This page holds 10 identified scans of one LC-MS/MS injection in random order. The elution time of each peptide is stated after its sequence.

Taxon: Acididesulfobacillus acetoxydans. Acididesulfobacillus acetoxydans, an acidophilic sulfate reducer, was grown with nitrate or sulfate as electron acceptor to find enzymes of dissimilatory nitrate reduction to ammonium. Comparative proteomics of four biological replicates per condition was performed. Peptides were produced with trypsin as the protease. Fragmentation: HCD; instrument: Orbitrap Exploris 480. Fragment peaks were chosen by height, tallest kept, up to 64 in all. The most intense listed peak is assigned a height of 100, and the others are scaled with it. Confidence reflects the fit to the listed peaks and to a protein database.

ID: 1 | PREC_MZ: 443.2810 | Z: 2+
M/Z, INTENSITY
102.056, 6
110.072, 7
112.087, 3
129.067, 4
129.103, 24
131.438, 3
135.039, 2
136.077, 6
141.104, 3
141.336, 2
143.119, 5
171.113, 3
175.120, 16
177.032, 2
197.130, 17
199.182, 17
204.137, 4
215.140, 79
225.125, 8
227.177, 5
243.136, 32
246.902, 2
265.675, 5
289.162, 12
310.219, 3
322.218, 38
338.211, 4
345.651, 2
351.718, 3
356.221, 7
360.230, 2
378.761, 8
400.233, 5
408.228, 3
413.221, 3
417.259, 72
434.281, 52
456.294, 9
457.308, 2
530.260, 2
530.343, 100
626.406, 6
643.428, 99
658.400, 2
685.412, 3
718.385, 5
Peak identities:
y1	175.120
y2	289.162
y3	417.259
y4	530.343
y4++	265.675
y5	643.428
y5++	322.218
y6++	378.761
b2	243.136
b3	356.221
y3-NH3	400.233
y5-NH3	626.406
b2-H2O	225.125
b3-H2O	338.211
a1	102.056
a2	215.140
parent-H2O++	434.281
II-CO internal	199.182
II internal	227.177
imm(R-NH3)	112.087
First choice: EIIIKNR (secure)
tR = 7.6 min

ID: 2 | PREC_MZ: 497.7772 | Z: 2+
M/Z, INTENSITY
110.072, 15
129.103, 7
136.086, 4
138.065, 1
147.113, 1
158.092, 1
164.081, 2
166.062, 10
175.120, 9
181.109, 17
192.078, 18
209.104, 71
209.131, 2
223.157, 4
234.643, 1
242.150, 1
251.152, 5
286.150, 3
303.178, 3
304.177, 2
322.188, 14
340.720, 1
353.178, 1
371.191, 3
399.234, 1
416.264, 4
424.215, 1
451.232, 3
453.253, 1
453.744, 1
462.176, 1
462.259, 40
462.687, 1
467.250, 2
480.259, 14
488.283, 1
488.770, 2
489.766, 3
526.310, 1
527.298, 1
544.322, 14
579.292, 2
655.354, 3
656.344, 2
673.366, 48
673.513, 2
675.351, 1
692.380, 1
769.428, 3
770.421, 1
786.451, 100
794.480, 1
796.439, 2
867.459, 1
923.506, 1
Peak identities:
y1	175.120
y2	303.178
y3	416.264
y4	544.322
y5	673.366
y6	786.451
y7	923.506
y7++	462.259
b2	209.104
b3	322.188
b4	451.232
b5	579.292
b6	692.380
y1-NH3	158.092
y2-NH3	286.150
y3-NH3	399.234
y4-H2O	526.310
y4-NH3	527.298
y5-H2O	655.354
y5-NH3	656.344
y6-NH3	769.428
y7-H2O++	453.253
y7-NH3++	453.744
b3-H2O	304.177
b6-NH3	675.351
a2	181.109
parent-H2O++	488.770
HL-CO internal	223.157
QL internal	242.150
HL internal	251.152
imm(H)	110.072
First choice: AHLEQLQR (secure)
tR = 7.8 min

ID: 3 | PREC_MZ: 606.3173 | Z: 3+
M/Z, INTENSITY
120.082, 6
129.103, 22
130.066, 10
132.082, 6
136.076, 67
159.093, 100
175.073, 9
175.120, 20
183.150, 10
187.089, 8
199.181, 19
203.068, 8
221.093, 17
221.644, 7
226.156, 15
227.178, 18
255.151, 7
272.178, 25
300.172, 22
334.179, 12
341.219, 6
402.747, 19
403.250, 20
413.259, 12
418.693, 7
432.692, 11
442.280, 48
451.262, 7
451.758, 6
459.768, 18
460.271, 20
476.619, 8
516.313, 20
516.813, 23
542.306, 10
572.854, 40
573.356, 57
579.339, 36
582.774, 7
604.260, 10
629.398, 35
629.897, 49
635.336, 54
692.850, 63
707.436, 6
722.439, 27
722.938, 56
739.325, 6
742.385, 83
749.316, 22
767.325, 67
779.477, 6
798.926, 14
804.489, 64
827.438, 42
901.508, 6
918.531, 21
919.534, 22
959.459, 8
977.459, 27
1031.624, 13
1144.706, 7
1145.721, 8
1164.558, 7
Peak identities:
y1	175.120
y8++	542.306
y10++	635.336
y11++	692.850
y12++	742.385
y13++	798.926
y14++	827.438
b2	221.093
b3	334.179
imm(F)	120.082
imm(Y)	136.076
First choice: YGIVDGELFSERLYR (secure)
Probable co-eluting peptide: DSGEKSYPIWLLLNPKHPAVR [z=4] - b2 203.068, y4 442.280, y5 579.339, b6 604.260, y6 707.436, b7 767.325, y7 804.489, y8 918.531, b9 977.459, y10 1144.706
tR = 32.5 min

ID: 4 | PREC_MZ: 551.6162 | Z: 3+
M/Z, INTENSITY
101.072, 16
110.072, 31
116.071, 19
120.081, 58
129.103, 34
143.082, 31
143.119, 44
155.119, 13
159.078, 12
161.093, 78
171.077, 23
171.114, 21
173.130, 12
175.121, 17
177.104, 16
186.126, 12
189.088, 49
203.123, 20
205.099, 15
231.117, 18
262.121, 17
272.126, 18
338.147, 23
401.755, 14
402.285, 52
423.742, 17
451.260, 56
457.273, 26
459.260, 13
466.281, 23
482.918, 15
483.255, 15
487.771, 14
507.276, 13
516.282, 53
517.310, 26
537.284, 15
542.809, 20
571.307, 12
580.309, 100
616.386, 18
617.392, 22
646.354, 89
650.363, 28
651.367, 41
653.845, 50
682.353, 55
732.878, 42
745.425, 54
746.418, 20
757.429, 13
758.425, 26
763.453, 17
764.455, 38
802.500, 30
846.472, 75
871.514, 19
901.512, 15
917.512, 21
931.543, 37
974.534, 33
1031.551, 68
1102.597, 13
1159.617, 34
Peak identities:
y3	402.285
y4	517.310
y5	646.354
y6	745.425
y7	846.472
y7++	423.742
y8	917.512
y8++	459.260
y9	974.534
y9++	487.771
y10	1031.551
y10++	516.282
y11	1102.597
y12	1159.617
y12++	580.309
y13++	653.845
y14++	682.353
y15++	732.878
b2	189.088
y1-H2O	129.103
y10-H2O++	507.276
y12-H2O++	571.307
b2-H2O	171.077
b3-H2O	272.126
a2	161.093
TG internal	159.078
GF-CO internal	177.104
GF internal	205.099
GFG internal	262.121
imm(F)	120.081
First choice: TSTGFGAGGATVEDVRK (secure)
Probable co-eluting peptide: AEHLLQYAR [z=2] - y1 175.121, b3 338.147, y4 537.284, y5 650.363, y6 763.453
tR = 13.9 min

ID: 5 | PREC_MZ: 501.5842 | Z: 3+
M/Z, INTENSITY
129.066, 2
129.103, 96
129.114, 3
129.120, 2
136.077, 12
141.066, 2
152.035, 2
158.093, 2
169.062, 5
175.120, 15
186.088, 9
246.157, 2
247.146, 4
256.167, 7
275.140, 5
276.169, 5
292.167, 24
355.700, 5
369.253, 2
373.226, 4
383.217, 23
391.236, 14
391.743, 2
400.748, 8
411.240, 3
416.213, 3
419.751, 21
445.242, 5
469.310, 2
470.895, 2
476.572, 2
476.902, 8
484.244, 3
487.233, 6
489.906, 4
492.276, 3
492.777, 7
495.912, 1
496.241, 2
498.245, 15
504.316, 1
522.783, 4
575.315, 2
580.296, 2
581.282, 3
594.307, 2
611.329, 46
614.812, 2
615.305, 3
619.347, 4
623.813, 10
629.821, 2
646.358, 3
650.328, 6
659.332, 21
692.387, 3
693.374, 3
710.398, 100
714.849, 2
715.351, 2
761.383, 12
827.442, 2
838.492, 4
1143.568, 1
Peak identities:
y1	175.120
y6++	400.748
y8++	522.783
y9++	580.296
y10++	623.813
y10+++	416.213
y11++	659.332
b2	186.088
y6-H2O++	391.743
y10-H2O++	614.812
y10-NH3++	615.305
y11-H2O++	650.328
y12-NH3++	714.849
b2-NH3	169.062
a2	158.093
parent-NH3+++	495.912
imm(R)	129.114
y12-NH3++ isotope	715.351
First choice: GQASDEDIREARR (secure)
tR = 5.7 min

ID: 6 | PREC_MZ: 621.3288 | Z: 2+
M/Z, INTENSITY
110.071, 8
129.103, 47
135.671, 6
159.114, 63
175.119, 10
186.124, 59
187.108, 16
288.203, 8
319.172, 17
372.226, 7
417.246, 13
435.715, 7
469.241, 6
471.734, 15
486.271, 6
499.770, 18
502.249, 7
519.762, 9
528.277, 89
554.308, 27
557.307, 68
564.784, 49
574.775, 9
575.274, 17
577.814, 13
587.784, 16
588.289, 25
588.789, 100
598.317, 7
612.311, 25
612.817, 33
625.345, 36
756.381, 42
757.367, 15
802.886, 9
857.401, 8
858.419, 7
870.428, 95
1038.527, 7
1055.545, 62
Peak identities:
y2	288.203
y3	417.246
y4	554.308
y5	625.345
y6	756.381
y7	870.428
y7++	435.715
y8++	499.770
y9	1055.545
y9++	528.277
y10++	577.814
b2	187.108
b4	372.226
b5	486.271
y9-NH3	1038.527
y9-NH3++	519.762
b5-NH3	469.241
a2	159.114
parent-NH3++	612.817
GK internal	186.124
imm(H)	110.071
First choice: SVGKNMAHERI (secure)
tR = 8.1 min

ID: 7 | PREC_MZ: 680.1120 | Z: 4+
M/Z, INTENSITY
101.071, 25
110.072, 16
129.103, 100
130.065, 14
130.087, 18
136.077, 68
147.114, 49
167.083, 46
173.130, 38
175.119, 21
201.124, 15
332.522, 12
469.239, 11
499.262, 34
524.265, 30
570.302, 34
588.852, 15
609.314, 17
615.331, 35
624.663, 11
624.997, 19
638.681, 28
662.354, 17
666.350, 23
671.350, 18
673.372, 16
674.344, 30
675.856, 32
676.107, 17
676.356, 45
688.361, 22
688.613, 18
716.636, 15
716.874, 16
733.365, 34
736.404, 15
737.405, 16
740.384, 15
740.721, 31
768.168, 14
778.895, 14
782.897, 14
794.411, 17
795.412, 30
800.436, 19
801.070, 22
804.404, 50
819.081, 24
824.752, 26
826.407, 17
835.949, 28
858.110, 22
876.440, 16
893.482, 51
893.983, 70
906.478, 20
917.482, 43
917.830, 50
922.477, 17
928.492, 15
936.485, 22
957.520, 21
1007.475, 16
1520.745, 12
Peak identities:
y1	147.114
y13++	736.404
y14++	800.436
y15++	835.949
y16++	893.482
y17++	957.520
y17+++	638.681
y18+++	662.354
y20+++	740.384
b5	499.262
b6	570.302
b7	733.365
b8	804.404
b10++	524.265
b18++	922.477
b22+++	801.070
b23+++	824.752
y1-H2O	129.103
y1-NH3	130.087
y8-NH3	928.492
parent-NH3++++	675.856
parent+++	906.478
imm(Q)	101.071
imm(Y)	136.077
parent-NH3++++ isotope	676.107
parent-NH3++++ 2nd isotope	676.356
y20+++ isotope	740.721
y16++ isotope	893.983
First choice: RVGADAYAKDAQQGVELARQWSAVK (secure)
tR = 29.7 min

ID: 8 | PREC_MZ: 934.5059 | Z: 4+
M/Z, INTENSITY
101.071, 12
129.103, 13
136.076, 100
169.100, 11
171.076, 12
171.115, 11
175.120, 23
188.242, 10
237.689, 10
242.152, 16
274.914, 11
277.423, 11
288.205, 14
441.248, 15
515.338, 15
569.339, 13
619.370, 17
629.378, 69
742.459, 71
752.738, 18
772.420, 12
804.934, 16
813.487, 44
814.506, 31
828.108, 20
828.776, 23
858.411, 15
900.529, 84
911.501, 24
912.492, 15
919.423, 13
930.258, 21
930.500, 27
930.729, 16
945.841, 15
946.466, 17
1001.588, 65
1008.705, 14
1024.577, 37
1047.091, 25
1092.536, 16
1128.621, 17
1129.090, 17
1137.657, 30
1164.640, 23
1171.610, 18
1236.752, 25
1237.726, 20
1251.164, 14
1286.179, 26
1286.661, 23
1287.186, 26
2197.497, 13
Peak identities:
y1	175.120
y2	288.205
y4	515.338
y5	629.378
y6	742.459
y7	813.487
y8	900.529
y9	1001.588
y10	1164.640
y20+++	752.738
b2	171.115
b3	242.152
b5	441.248
b10	911.501
b11	1024.577
b12	1137.657
b12++	569.339
b13	1236.752
b16++	804.934
b22++	1171.610
b25++	1286.179
b27+++	945.841
parent-NH3++++	930.258
imm(Q)	101.071
imm(Y)	136.076
First choice: AVAAQGADKVILVENEQLKNYSTGAYTSALNQVIR (secure)
tR = 34.7 min

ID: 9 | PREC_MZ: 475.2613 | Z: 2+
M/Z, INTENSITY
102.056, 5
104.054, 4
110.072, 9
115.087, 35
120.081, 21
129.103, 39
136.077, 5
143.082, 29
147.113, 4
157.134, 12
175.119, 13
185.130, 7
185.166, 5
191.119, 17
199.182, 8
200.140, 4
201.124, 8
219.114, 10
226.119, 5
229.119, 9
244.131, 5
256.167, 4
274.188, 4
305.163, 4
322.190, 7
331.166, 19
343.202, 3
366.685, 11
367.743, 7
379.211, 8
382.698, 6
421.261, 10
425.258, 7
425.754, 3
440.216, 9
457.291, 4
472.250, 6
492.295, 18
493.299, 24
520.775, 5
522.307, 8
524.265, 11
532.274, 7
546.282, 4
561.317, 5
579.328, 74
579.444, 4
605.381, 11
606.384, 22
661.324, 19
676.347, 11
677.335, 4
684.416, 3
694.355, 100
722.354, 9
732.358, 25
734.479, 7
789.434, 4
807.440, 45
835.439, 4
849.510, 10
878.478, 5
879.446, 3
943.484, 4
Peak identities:
y1	175.119
y2	322.190
y3	421.261
y4	522.307
y5	579.328
y6	694.355
y7	807.440
y8	878.478
b2	143.082
b3	256.167
y2-NH3	305.163
y5-H2O	561.317
y6-H2O	676.347
y6-NH3	677.335
y7-H2O	789.434
a2	115.087
AL-CO internal	157.134
AL internal	185.130
TV internal	201.124
LD internal	229.119
imm(F)	120.081
First choice: AALDGTVFR (secure)
tR = 21.2 min

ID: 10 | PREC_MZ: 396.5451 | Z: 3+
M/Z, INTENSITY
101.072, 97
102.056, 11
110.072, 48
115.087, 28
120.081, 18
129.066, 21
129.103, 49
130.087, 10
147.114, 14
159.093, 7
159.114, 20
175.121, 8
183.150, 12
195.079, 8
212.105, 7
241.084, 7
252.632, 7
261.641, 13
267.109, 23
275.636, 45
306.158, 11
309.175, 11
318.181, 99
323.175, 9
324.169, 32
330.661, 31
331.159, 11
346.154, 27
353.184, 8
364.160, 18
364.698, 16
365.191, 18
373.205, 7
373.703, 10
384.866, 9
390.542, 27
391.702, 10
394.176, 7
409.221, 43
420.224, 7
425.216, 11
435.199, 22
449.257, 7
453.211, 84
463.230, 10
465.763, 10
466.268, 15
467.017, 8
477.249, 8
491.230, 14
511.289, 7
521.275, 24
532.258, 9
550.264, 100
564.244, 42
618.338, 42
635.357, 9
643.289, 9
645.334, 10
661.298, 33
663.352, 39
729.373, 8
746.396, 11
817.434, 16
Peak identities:
y1	147.114
y4	618.338
y5	746.396
y5++	373.703
y6	817.434
y6++	409.221
y7++	465.763
y1-H2O	129.103
y1-NH3	130.087
y5-NH3	729.373
y5-H2O++	364.698
y5-NH3++	365.191
y8-H2O++	521.275
b2-NH3	241.084
b3-H2O	353.184
a1	101.072
parent-H2O+++	390.542
imm(E)	102.056
imm(W)	159.093
First choice: QEIAQWREK (secure)
tR = 11.5 min